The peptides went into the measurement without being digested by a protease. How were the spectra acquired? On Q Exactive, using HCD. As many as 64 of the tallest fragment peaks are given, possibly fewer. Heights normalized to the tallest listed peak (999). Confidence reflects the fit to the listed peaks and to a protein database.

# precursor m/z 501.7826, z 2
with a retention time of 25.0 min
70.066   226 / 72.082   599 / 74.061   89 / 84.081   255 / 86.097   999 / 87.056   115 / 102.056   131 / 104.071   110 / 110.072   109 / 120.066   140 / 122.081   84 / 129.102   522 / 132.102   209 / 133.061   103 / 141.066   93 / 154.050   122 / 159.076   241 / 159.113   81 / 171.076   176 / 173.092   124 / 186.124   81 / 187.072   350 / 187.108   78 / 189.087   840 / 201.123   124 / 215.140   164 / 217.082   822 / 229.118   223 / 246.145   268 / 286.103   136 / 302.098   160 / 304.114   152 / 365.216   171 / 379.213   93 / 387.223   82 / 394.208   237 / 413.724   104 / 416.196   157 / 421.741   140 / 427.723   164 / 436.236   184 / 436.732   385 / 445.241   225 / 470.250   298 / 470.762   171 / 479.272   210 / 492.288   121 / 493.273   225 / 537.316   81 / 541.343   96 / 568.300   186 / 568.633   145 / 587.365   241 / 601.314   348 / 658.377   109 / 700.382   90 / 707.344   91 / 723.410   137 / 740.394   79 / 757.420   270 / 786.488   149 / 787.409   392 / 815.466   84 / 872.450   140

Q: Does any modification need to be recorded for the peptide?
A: No.

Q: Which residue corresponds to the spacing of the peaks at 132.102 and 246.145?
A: The peaks are 114.043 apart, matching asparagine (N) with residue mass 114.043.

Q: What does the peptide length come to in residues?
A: Length: 9 residues.

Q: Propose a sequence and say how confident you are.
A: SEKKANVNL (secure)

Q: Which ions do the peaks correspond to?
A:
132.102  y1
246.145  y2
786.488  y7
217.082  b2
757.420  b7
379.213  b7 2+
436.236  b8 2+
229.118  y2-NH3
740.394  b7-NH3
427.723  b8-NH3 2+
189.087  a2
493.273  parent-NH3 2+
72.082  immonium V
84.081  immonium K-NH3
86.097  immonium L/I
87.056  immonium N
102.056  immonium E

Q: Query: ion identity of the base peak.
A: The ion immonium L/I gives the peak at m/z 86.097; it corresponds to the immonium ion of leucine or isoleucine.

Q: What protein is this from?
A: Nuclear body protein SP140 (SP140, Q13342), residues 533 to 541.

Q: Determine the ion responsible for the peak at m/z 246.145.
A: Peak m/z 246.145 -> y2: the last 2 residues (NL), charge 1+.

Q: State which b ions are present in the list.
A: b2, b7 and b8.